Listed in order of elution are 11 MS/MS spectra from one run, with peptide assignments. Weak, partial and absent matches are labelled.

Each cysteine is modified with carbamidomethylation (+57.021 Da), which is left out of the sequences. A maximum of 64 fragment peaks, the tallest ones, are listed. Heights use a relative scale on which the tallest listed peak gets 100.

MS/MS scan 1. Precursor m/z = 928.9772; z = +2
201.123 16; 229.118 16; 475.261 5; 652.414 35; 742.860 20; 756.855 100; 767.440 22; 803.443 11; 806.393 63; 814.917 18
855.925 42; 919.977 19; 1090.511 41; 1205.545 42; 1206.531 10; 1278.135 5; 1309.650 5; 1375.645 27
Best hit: IDEYRNALDN(+0.98)GLHVVK
ID confidence: strong, 90%
Elemental formula: C81H129N23O27 | Precursor mass error: -1.6 ppm | Precursor neutral mass: 1855.940 Da
Ion assignments:
201.123 16 = a2; 229.118 16 = b2; 475.261 5 = ?; 652.414 35 = y6; 742.860 20 = ?; 756.855 100 = b13^2+; 767.440 22 = y7; 803.443 11 = ?; 806.393 63 = b14^2+; 814.917 18 = y14^2+
855.925 42 = b15^2+; 919.977 19 = p-H2O^2+; 1090.511 41 = b9; 1205.545 42 = b10; 1206.531 10 = ?; 1278.135 5 = ?; 1309.650 5 = ?; 1375.645 27 = b12

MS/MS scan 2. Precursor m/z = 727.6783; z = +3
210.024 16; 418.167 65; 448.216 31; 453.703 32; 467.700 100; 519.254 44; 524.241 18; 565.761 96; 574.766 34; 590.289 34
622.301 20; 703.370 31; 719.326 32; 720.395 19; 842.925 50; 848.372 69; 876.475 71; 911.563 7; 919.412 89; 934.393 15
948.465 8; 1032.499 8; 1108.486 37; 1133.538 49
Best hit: GHQHSCQVITLAEEAAGSER as its M+1 isotope
ID confidence: very strong, 99%
Elemental formula: C88H142N30O33S | Precursor neutral mass: 2180.013 Da (M+1 peak)
Ion assignments:
210.024 16 = ?; 418.167 65 = b7^2+; 448.216 31 = y4; 453.703 32 = ?; 467.700 100 = b8^2+; 519.254 44 = y5; 524.241 18 = b9^2+; 565.761 96 = b10-H2O^2+; 574.766 34 = b10^2+; 590.289 34 = y6
622.301 20 = b11-H2O^2+; 703.370 31 = ?; 719.326 32 = y7; 720.395 19 = ?; 842.925 50 = ?; 848.372 69 = y8; 876.475 71 = ?; 911.563 7 = ?; 919.412 89 = y9; 934.393 15 = b8
948.465 8 = ?; 1032.499 8 = y10; 1108.486 37 = ?; 1133.538 49 = y11

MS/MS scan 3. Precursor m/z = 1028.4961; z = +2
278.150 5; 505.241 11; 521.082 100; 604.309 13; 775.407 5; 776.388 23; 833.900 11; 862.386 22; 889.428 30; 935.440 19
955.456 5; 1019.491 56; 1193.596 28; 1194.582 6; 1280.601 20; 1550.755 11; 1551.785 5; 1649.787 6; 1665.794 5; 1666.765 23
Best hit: GKGFDLEDFRDQLQQMK as its M+1 isotope
ID confidence: moderate, 80%
Precursor neutral mass: 2054.978 Da (M+1 peak)
Ion assignments:
278.150 5 = y2; 505.241 11 = b5; 521.082 100 = ?; 604.309 13 = ?; 775.407 5 = y6; 776.388 23 = ?; 833.900 11 = ?; 862.386 22 = b8; 889.428 30 = b15^2+; 935.440 19 = y15^2+
955.456 5 = ?; 1019.491 56 = p-NH3^2+; 1193.596 28 = y9; 1194.582 6 = ?; 1280.601 20 = b11; 1550.755 11 = y12; 1551.785 5 = ?; 1649.787 6 = b14; 1665.794 5 = y13; 1666.765 23 = ?

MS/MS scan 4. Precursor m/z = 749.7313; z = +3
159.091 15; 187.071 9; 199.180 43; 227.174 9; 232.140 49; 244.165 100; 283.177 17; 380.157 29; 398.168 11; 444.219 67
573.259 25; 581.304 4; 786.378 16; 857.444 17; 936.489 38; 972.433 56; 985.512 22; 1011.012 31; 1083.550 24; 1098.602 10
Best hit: LLPGKPGALEWLGENVEPN(+0.98)GR
ID confidence: strong, 90%
Elemental formula: C101H159N27O31 | Precursor mass error: +1.1 ppm | Precursor neutral mass: 2246.172 Da
Ion assignments:
159.091 15 = Imm-W; 187.071 9 = internal GE; 199.180 43 = a2; 227.174 9 = b2; 232.140 49 = y2; 244.165 100 = ?; 283.177 17 = internal PGK; 380.157 29 = ?; 398.168 11 = ?; 444.219 67 = y4
573.259 25 = y5; 581.304 4 = ?; 786.378 16 = y7; 857.444 17 = ?; 936.489 38 = ?; 972.433 56 = y9; 985.512 22 = ?; 1011.012 31 = y19^2+; 1083.550 24 = ?; 1098.602 10 = ?

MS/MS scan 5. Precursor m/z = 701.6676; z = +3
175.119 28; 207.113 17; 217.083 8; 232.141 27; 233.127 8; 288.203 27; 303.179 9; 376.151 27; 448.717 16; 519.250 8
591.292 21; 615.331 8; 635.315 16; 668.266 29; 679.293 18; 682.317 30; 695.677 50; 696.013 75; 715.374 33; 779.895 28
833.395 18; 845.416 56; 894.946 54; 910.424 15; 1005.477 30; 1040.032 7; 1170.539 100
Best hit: ALADGSGNFVPYDLYTDAGR as its M+1 isotope
ID confidence: strong, 90%
Elemental formula: C93H136N24O32 | Precursor neutral mass: 2101.981 Da (M+1 peak)
Ion assignments:
175.119 28 = y1; 207.113 17 = ?; 217.083 8 = ?; 232.141 27 = y2; 233.127 8 = ?; 288.203 27 = ?; 303.179 9 = y3; 376.151 27 = internal PYD; 448.717 16 = ?; 519.250 8 = y5
591.292 21 = ?; 615.331 8 = ?; 635.315 16 = y11^2+; 668.266 29 = ?; 679.293 18 = ?; 682.317 30 = y6; 695.677 50 = ?; 696.013 75 = ?; 715.374 33 = ?; 779.895 28 = ?
833.395 18 = b9; 845.416 56 = ?; 894.946 54 = ?; 910.424 15 = y8; 1005.477 30 = ?; 1040.032 7 = ?; 1170.539 100 = y10

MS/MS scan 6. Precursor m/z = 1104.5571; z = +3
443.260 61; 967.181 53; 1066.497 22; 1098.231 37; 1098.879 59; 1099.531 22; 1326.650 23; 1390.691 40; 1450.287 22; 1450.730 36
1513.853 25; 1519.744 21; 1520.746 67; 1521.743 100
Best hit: STTLKEASEVTNKEGTLAHTLVHDALEEMR as its M+1 isotope
ID confidence: weak, 45%
Close rivals: STTLKEASEVTN(+0.98)KEGTLAHTLVHDALEEMR [very weak, 10%]
The extra dalton could be deamidation or an isotope peak.
Precursor neutral mass: 3310.649 Da (M+1 peak)
Ion assignments (top candidate):
443.260 61 = internal VTNK; 967.181 53 = ?; 1066.497 22 = ?; 1098.231 37 = p-H2O^3+; 1098.879 59 = ?; 1099.531 22 = y9; 1326.650 23 = ?; 1390.691 40 = y25^2+; 1450.287 22 = ?; 1450.730 36 = y12
1513.853 25 = ?; 1519.744 21 = ?; 1520.746 67 = ?; 1521.743 100 = y13

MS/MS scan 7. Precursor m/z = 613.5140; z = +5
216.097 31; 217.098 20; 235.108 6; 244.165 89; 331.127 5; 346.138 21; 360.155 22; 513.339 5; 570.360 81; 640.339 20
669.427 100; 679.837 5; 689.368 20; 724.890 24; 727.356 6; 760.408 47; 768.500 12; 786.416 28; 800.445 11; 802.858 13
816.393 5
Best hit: FSEPDVDDKGNITEGLVFSNEVVGGVIPK as its M+2 isotope
ID confidence: strong, 90%
Elemental formula: C136H213N33O47 | Precursor neutral mass: 3062.534 Da (M+2 peak)
Ion assignments:
216.097 31 = ?; 217.098 20 = b2-H2O; 235.108 6 = b2; 244.165 89 = y2; 331.127 5 = internal SNE; 346.138 21 = b3-H2O; 360.155 22 = ?; 513.339 5 = y5; 570.360 81 = y6; 640.339 20 = ?
669.427 100 = y7; 679.837 5 = ?; 689.368 20 = ?; 724.890 24 = ?; 727.356 6 = ?; 760.408 47 = ?; 768.500 12 = y8; 786.416 28 = ?; 800.445 11 = ?; 802.858 13 = b15^2+
816.393 5 = ?

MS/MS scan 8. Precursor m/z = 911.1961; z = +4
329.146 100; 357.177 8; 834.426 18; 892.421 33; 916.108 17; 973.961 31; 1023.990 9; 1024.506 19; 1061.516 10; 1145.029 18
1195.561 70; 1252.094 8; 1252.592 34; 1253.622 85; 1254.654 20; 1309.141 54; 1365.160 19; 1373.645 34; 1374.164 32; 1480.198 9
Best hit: NVDLQLNVQN(+0.98)LTNEVYYDKAFSTHFANQAAGR
ID confidence: very weak, 35%
Close rivals: NVDLQLNVQ(+0.98)NLTNEVYYDKAFSTHFANQAAGR [very weak, 25%]; NVDLQLN(+0.98)VQNLTNEVYYDKAFSTHFANQAAGR [very weak, 15%]
The doubt is over which residue is modified.
Precursor neutral mass: 3640.755 Da
Ion assignments (top candidate):
329.146 100 = b3; 357.177 8 = internal DLQ; 834.426 18 = y8; 892.421 33 = y16^2+; 916.108 17 = y24^3+; 973.961 31 = y17^2+; 1023.990 9 = ?; 1024.506 19 = ?; 1061.516 10 = ?; 1145.029 18 = y20^2+
1195.561 70 = y21^2+; 1252.094 8 = y22^2+; 1252.592 34 = ?; 1253.622 85 = ?; 1254.654 20 = ?; 1309.141 54 = ?; 1365.160 19 = y24-NH3^2+; 1373.645 34 = y24^2+; 1374.164 32 = ?; 1480.198 9 = y26^2+

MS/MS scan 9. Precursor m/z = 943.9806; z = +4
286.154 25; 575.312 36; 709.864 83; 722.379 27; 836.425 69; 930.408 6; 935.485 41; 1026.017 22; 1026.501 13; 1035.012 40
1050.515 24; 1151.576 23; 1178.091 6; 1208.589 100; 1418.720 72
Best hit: WVPLMMEGRDPNQKLAVTWTPIGTDVNFGEITR as its M+1 isotope
ID confidence: weak, 45%
Close rivals: WVPLMMEGRDPNQKLAVTWTPLGTDVNFGEITR as its M+1 isotope [weak, 45%]
I/L variants: identical fragment masses.
Precursor neutral mass: 3771.893 Da (M+1 peak)
Ion assignments (top candidate):
286.154 25 = b2; 575.312 36 = y5; 709.864 83 = y13^2+; 722.379 27 = y6; 836.425 69 = y7; 930.408 6 = ?; 935.485 41 = y8; 1026.017 22 = ?; 1026.501 13 = ?; 1035.012 40 = ?
1050.515 24 = y9; 1151.576 23 = y10; 1178.091 6 = ?; 1208.589 100 = y11; 1418.720 72 = y13

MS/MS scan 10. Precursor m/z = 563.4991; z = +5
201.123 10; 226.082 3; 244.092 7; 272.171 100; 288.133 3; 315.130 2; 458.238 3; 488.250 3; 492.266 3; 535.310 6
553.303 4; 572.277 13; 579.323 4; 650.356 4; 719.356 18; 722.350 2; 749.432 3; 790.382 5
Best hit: SLFSAVELAPRDPILGLNEAFNADPR as its M+1 isotope
ID confidence: weak, 60%
Precursor neutral mass: 2812.459 Da (M+1 peak)
Ion assignments:
201.123 10 = b2; 226.082 3 = internal NE-H2O; 244.092 7 = internal NE; 272.171 100 = y2; 288.133 3 = ?; 315.130 2 = internal NEA; 458.238 3 = y4; 488.250 3 = b5-H2O; 492.266 3 = ?; 535.310 6 = ?
553.303 4 = ?; 572.277 13 = y5; 579.323 4 = internal PRDPI; 650.356 4 = ?; 719.356 18 = y6; 722.350 2 = ?; 749.432 3 = ?; 790.382 5 = y7

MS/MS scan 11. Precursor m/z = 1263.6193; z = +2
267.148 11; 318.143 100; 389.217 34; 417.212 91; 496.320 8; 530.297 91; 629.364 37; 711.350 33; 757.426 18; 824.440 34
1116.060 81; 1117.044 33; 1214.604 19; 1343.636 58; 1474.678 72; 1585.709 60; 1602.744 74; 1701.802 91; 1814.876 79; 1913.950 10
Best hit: FFPGYVLVQMEMNEGTWHLVK as its M+1 isotope
ID confidence: strong, 90%
Elemental formula: C119H173N27O30S2 | Precursor neutral mass: 2525.224 Da (M+1 peak)
Ion assignments:
267.148 11 = a2; 318.143 100 = internal PGY; 389.217 34 = ?; 417.212 91 = internal PGYV; 496.320 8 = y4; 530.297 91 = internal PGYVL; 629.364 37 = internal PGYVLV; 711.350 33 = b6; 757.426 18 = ?; 824.440 34 = b7
1116.060 81 = y19^2+; 1117.044 33 = ?; 1214.604 19 = y10; 1343.636 58 = y11; 1474.678 72 = y12; 1585.709 60 = y13-NH3; 1602.744 74 = y13; 1701.802 91 = y14; 1814.876 79 = y15; 1913.950 10 = y16

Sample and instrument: Biological source: Pseudomonas putida KT2440. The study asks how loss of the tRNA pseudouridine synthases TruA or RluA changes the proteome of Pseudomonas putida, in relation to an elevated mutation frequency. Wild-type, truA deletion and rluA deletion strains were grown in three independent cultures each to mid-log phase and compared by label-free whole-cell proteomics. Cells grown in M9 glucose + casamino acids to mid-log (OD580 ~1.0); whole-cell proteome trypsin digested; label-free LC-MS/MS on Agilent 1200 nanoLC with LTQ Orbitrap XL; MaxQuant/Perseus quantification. Proteolysis was carried out with trypsin. Acquisition was done on LTQ Orbitrap XL.